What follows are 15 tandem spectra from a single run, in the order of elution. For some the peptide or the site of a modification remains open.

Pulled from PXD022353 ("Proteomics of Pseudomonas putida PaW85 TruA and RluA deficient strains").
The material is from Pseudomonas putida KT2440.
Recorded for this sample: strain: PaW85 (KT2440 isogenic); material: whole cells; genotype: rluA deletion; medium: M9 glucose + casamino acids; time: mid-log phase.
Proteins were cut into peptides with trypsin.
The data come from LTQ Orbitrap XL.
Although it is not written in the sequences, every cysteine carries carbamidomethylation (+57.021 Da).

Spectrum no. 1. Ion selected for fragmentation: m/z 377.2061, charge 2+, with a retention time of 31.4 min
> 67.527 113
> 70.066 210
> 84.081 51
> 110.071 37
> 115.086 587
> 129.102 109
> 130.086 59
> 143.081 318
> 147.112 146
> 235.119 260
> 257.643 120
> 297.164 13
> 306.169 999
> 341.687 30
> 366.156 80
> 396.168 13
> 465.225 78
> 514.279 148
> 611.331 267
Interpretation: AAPHMVK
Certainty: 0.75
Peaks accounted for: 70.066 Imm-P, 84.081 Imm-K-17, 110.071 Imm-H, 115.086 a2, 129.102 y1-18, 130.086 y1-17, 143.081 b2, 147.112 y1, 235.119 internal PH, 257.643 y4^2+, 306.169 y5^2+, 341.687 y6^2+, 366.156 internal PHM, 465.225 internal PHMV, 514.279 y4, 611.331 y5

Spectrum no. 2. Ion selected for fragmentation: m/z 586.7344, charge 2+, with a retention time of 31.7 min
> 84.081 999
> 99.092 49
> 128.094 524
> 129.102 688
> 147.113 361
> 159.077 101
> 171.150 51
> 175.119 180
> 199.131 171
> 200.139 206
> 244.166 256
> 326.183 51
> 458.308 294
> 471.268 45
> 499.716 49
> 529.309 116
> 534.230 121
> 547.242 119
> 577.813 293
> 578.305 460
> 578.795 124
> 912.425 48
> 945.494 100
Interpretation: not identified

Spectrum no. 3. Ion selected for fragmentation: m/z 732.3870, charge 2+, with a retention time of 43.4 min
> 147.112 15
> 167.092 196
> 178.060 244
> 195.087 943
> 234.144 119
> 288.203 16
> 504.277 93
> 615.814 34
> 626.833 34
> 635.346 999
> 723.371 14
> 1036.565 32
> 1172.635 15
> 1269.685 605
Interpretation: GHPGAQIRDNALSK
Certainty: 0.90
Peaks accounted for: 147.112 y1, 167.092 a2, 195.087 b2, 234.144 y2, 615.814 b12^2+, 626.833 y12-17^2+, 635.346 y12^2+, 1172.635 y11, 1269.685 y12

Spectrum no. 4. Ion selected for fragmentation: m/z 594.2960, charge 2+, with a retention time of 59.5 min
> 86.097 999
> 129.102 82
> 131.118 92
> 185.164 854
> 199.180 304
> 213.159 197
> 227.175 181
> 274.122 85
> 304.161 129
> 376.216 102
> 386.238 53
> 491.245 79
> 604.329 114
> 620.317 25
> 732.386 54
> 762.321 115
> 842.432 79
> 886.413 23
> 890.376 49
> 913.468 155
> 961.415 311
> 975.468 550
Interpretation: LLAQEEEAER
Certainty: 0.80
Peaks accounted for: 86.097 Imm-L/I, 199.180 a2, 227.175 b2, 304.161 y2, 762.321 y6, 890.376 y7, 961.415 y8
Probably co-isolated: VIDQQLDAGTK/2 at m/z 594.32, with 213.159 b2, 376.216 y4, 491.245 y5, 604.329 y6, 732.386 y7, 975.468 y9

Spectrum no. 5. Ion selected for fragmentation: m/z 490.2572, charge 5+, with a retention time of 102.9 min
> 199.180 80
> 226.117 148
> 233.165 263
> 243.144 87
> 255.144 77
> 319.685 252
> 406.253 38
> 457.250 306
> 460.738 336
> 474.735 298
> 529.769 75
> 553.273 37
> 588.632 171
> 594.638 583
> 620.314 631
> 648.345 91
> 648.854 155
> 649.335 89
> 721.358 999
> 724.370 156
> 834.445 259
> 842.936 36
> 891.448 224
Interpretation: LFNKYPGIQRGDSHLTYGQPR
Certainty: 0.45
Runners-up: LFNKYPAINRGDSHLTYGQPR (0.40)
Peaks accounted for for the leading candidate: 226.117 internal QP, 233.165 a2, 243.144 b2-18, 255.144 y2-17, 457.250 y4, 529.769 y9^2+, 553.273 internal FNKY, 594.638 y16^3+, 620.314 y5, 648.345 b5-18, 649.335 b5-17, 721.358 y6, 834.445 y7, 842.936 y15^2+, 891.448 y16^2+

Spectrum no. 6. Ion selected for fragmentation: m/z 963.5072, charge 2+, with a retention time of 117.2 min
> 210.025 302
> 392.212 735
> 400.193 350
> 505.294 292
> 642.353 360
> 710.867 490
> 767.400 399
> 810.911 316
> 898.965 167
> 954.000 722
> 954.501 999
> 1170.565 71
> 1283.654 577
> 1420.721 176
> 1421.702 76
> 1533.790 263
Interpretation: unassigned

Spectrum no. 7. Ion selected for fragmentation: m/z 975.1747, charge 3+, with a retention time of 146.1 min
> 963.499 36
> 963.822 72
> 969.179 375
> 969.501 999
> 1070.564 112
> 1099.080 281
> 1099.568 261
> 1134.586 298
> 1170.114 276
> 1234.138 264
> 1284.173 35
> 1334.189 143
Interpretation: QQTVQAAGPSHNIGAGFLGTGTTLADVRR
Certainty: 0.60
Peaks accounted for: 969.179 prec-18^3+, 969.501 prec-17^3+, 1070.564 y21^2+, 1099.080 y22^2+, 1134.586 y23^2+, 1170.114 y24^2+, 1234.138 y25^2+, 1334.189 y27^2+

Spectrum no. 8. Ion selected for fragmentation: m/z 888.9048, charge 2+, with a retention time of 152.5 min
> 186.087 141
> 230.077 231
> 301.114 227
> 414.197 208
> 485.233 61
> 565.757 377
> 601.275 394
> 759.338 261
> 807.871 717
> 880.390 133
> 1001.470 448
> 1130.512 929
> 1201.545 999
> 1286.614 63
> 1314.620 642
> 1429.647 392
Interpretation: MQRVEDELEALDNAGS
Certainty: 0.90
Peaks accounted for: 186.087 internal NA, 230.077 internal DN, 301.114 internal DNA, 414.197 internal ALDN, 565.757 b9^2+, 601.275 b10^2+, 759.338 b6, 807.871 b14^2+, 880.390 prec-17^2+, 1001.470 b8, 1130.512 b9, 1201.545 b10, 1314.620 b11, 1429.647 b12

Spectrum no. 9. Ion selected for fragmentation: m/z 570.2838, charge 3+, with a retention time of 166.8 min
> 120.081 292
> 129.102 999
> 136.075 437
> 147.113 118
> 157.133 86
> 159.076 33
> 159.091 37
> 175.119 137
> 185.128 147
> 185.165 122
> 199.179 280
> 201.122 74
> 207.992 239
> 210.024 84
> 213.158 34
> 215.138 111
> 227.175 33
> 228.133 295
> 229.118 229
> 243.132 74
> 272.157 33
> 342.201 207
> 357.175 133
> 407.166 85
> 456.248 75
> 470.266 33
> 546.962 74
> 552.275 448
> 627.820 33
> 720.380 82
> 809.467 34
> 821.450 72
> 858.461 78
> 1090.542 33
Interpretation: VEINRHTGSYETFR
Certainty: 0.45
Peaks accounted for: 120.081 Imm-F, 136.075 Imm-Y, 175.119 y1, 201.122 a2, 229.118 b2, 342.201 b3, 357.175 internal EIN, 456.248 b4, 552.275 y4

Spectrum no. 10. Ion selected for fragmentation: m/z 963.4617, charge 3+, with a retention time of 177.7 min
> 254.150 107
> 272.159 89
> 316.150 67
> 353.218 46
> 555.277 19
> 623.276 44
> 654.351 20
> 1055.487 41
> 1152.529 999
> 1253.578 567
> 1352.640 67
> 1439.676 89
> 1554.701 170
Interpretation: unassigned

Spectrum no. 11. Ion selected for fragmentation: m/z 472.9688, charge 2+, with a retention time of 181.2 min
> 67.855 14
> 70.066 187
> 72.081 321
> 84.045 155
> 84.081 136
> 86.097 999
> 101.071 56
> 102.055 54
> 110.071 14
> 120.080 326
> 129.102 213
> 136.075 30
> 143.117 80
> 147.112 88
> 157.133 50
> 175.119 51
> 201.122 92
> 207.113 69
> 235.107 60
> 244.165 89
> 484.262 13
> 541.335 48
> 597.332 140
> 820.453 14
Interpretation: none found

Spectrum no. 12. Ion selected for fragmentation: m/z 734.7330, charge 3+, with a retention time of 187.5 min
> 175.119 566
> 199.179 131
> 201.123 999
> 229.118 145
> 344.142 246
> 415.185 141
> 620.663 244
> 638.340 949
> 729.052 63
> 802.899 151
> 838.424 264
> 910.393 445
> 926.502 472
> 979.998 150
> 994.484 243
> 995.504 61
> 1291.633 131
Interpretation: no confident match

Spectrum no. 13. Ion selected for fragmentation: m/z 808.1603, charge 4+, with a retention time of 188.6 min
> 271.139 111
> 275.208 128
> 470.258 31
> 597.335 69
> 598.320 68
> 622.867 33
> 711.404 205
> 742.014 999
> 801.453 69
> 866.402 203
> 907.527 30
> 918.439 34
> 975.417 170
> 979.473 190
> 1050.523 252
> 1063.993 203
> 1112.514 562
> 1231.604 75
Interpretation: LLQDAGLPVVPPQEMTPAHFMEHMAVDKK
Certainty: 0.90
Peaks accounted for: 275.208 y2, 470.258 b4, 598.320 b6, 711.404 b7, 742.014 y19^3+, 907.527 b9, 1063.993 y18^2+, 1112.514 y19^2+

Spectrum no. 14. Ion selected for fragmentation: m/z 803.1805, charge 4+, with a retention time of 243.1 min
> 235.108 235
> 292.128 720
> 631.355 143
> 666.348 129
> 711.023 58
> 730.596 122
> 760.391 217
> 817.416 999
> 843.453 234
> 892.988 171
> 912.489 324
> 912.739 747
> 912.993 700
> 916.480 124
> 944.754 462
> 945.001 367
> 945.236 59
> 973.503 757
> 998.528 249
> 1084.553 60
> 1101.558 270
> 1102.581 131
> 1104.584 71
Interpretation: YRDSLDDLAHSLKTPLAVLQGVGESLQQR
Certainty: 0.90
Peaks accounted for: 631.355 y5, 760.391 y6, 817.416 y7, 916.480 y8, 973.503 y9, 998.528 b18^2+, 1084.553 y10-17, 1101.558 y10

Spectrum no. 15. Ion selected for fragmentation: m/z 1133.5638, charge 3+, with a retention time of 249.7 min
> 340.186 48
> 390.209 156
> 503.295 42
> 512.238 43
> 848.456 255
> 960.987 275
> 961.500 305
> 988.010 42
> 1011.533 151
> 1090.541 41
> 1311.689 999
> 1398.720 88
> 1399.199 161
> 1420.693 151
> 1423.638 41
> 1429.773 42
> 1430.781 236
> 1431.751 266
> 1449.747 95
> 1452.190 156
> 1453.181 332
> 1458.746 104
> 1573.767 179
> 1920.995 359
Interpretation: no peptide assigned